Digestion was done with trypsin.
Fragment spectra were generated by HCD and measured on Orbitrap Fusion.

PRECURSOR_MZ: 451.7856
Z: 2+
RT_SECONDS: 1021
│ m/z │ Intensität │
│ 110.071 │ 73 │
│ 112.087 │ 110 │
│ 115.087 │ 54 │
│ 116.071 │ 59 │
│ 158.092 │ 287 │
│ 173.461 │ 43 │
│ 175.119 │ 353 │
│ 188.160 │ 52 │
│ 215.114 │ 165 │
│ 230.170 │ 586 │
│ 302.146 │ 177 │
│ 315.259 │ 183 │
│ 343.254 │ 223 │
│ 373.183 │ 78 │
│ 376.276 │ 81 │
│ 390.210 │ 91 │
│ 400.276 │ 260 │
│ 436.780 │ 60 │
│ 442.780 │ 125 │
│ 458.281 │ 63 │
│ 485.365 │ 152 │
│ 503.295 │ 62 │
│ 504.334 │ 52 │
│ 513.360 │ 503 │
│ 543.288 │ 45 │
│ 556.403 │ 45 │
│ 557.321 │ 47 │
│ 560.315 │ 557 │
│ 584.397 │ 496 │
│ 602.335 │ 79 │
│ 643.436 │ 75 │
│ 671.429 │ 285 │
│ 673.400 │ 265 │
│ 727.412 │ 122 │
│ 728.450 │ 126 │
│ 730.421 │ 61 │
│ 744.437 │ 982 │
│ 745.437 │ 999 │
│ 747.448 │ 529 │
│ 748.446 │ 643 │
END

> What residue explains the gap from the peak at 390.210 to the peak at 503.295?
Observed 113.085, residue mass 113.084, matched to leucine or isoleucine (L/I).

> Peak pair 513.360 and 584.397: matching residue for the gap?
The separation is 71.037, consistent with alanine (A) at residue mass 71.037.

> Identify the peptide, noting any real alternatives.
1. (tmt)-LGIASGR (confidence 0.99)

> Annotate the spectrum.
112.087 [immonium R-NH3], 158.092 [y1-NH3], 175.119 [y1], 215.114 [y2-NH3], 230.170 [cleaved tag], 302.146 [y3-NH3], 315.259 [a1], 343.254 [b1], 373.183 [y4-NH3], 390.210 [y4], 400.276 [b2], 442.780 [prec-H2O 2+], 485.365 [a3], 503.295 [y5], 513.360 [b3], 543.288 [y6-NH3], 556.403 [a4], 560.315 [y6], 584.397 [b4], 643.436 [a5], 671.429 [b5], 728.450 [b6]